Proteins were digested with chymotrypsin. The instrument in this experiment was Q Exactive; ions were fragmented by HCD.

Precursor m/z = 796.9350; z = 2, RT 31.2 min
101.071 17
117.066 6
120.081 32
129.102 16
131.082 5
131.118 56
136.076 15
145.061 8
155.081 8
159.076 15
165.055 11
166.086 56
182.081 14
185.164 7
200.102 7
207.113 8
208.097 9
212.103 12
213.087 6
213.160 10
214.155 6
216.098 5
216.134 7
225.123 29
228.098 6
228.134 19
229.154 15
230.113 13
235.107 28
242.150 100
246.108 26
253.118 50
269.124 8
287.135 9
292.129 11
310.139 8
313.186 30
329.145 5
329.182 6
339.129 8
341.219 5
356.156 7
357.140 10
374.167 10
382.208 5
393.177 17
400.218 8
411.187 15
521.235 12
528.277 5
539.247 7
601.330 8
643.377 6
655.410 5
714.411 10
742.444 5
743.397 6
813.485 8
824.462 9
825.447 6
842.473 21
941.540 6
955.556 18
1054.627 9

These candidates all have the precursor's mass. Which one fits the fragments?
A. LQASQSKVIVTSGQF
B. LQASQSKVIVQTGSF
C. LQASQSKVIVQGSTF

Choice B (LQASQSKVIVQTGSF). Matched b and y ions: 10 for A, 13 for B and 11 for C.

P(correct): 0.99
Matched peaks: 101.071: Q immonium | 117.066: internal GS-CO | 120.081: F immonium | 131.082: internal AS-CO | 145.061: internal GS | 159.076: internal AS | 166.086: y1 | 185.164: internal VI-CO | 200.102: internal QA | 212.103: internal QT-H2O | 213.160: internal VI | 214.155: a2 | 216.098: internal SQ | 216.134: internal SK | 225.123: b2-NH3 | 228.098: internal TGS-H2O | 228.134: internal VQ | 230.113: internal QT | 235.107: y2-H2O | 242.150: b2 | 246.108: internal TGS | 253.118: y2 | 269.124: internal QAS-H2O | 287.135: internal QAS | 292.129: y3-H2O | 310.139: y3 | 313.186: b3 | 329.182: internal VQT | 341.219: internal IVQ | 374.167: internal ASQS | 382.208: b4-H2O | 393.177: y4-H2O | 400.218: b4 | 411.187: y4 | 521.235: y5-H2O | 528.277: b5 | 539.247: y5 | 743.397: b7 | 824.462: b8-H2O | 825.447: b8-NH3 | 842.473: b8 | 955.556: b9 | 1054.627: b10